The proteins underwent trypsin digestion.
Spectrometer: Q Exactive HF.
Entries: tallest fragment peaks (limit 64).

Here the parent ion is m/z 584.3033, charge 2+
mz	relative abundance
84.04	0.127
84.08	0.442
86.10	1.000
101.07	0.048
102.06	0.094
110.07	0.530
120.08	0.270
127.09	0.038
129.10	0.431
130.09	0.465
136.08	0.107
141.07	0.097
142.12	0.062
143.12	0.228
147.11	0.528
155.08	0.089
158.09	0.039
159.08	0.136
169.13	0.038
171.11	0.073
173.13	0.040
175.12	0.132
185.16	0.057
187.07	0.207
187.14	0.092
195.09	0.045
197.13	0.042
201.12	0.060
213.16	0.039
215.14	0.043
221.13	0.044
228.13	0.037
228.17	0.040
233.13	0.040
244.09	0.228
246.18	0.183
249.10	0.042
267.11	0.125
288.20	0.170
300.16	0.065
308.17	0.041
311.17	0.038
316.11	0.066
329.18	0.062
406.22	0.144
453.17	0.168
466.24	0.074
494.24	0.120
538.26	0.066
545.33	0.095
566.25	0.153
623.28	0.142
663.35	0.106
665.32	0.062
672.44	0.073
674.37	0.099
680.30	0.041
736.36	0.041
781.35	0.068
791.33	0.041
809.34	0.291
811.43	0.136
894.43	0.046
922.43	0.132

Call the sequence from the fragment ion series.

Neutral precursor mass: 1166.592 Da, from m/z 584.3033 at charge 2+.

y ladder as read from the C-terminus, with water plus a proton (19.018) as the base:
y1 147.11: +128.09 = K
y2 246.18: +99.07 = V
y? 545.33: +299.15 = possibly L/I + W (order not shown)
y? 674.37: +129.04 = E
y? 811.43: +137.06 = H
Going from the last y ion to the whole peptide (MH+): 356.17 = a gap of unknown composition

We read the b series from the N-terminus, starting from a proton (1.007):
b? 187.07: +186.06 = possibly W, or A + D, or E + G (order not shown)
b? 244.09: +57.02 = G
b? 494.24: +250.15 = possibly H + L/I (order not shown)
b? 623.28: +129.04 = E
b? 680.30: +57.02 = G
b? 809.34: +129.04 = E
b? 922.43: +113.09 = L/I
MH+ minus water minus the last b ion: 227.16 = possibly K + V (order not shown)

Joining the ladders at b 244.09 and y 811.43: 113.09 = L/I

Combined: (186.06 Da)GLHEGELVK. These steps give only the mass of each gap. Leu and Ile weigh the same, so both are written L.

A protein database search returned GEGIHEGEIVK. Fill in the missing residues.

The gap of 186.06 is GE, calculated 186.064.
Whole peptide: calculated 1166.593 Da, measured 1166.592.

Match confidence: 99%
Interpreted peaks: y1 +K = 147.11, y2 +V = 246.18, y5 +GEI = 545.33, y6 +E = 674.37, y7 +H = 811.43, y7^2+ = 406.22, b2 +GE = 187.07, b3 +G = 244.09, b5 +IH = 494.24, b6 +E = 623.28, b7 +G = 680.30, b8 +E = 809.34, b9 +I = 922.43, y1-H2O = 129.10, y1-NH3 = 130.09, y2-H2O = 228.17, b8-H2O = 791.33, a2 = 159.08, a5 = 466.24, a8 = 781.35, a9 = 894.43, GI-CO internal = 143.12, GI internal = 171.11, IV-CO internal = 185.16, IV internal = 213.16, HE-H2O internal = 249.10, HE internal = 267.11, EGI internal = 300.16, GIH internal = 308.17, EGE internal = 316.11, HEGE internal = 453.17, E-H2O immonium = 84.04, K-NH3 immonium = 84.08, L/I immonium = 86.10, E immonium = 102.06, H immonium = 110.07